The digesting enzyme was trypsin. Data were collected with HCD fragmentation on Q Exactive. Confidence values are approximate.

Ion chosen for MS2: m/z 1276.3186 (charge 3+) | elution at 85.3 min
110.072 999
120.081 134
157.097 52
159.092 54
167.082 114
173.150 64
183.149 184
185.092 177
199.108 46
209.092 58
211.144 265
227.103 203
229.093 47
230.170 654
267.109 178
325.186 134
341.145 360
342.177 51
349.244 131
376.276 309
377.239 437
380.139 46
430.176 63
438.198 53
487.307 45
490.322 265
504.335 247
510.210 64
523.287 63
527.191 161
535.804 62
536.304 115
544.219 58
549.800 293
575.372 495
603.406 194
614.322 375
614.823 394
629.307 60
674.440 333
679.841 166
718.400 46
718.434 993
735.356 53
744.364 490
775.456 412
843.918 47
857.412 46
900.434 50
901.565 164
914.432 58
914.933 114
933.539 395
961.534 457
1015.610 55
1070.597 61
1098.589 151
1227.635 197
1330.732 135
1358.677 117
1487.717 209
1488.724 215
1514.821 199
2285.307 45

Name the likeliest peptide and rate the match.
(+229.16)-FILDGWHEMEPENPLFQPSPSMNNLVAQK(+229.16)
Probability correct: 0.99

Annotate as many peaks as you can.
imm. H = 110.072, b4+ = 718.434, intact tag = 230.170, y3+ = 575.372, b10++ = 744.364, b6+ = 961.534, b1+ = 377.239, b5+ = 775.456, a6+ = 933.539, b8++ M+1 = 614.823, b8++ = 614.322, int PEN = 341.145, y4+ = 674.440, y1+ = 376.276, b7++ = 549.800, b2+ = 490.322, int PL = 211.144, y2+ = 504.335, b10+ M+1 = 1488.724, b10+ = 1487.717, int EP = 227.103, y12+ = 1514.821, b8+ = 1227.635, b3+ = 603.406, int PL-CO = 183.149, int HE = 267.109, int PS = 185.092, b9++ = 679.841, y6+ = 901.565, int HEME = 527.191, b7+ = 1098.589, y10+ = 1330.732, imm. F = 120.081, int NPL = 325.186, a1+ = 349.244, b9+ = 1358.677, int PS-H2O = 167.082, b13++ M+1 = 914.933, int GWHE = 510.210, int PSMN = 430.176, a7+ = 1070.597, b13++ = 914.432, int EP-H2O = 209.092, int PSMNN = 544.219, y7+ = 1015.610, imm. W = 159.092, int PENP = 438.198, b10-H2O++ = 735.356, int PS-CO = 157.097, int NNL = 342.177, int NN = 229.093, b12++ = 857.412, int EP-CO = 199.108, y2-NH3+ = 487.307

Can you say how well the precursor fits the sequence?
From the calculated m/z, 1276.3161, an error of +2.0 ppm follows.

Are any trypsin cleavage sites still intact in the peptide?
No, none.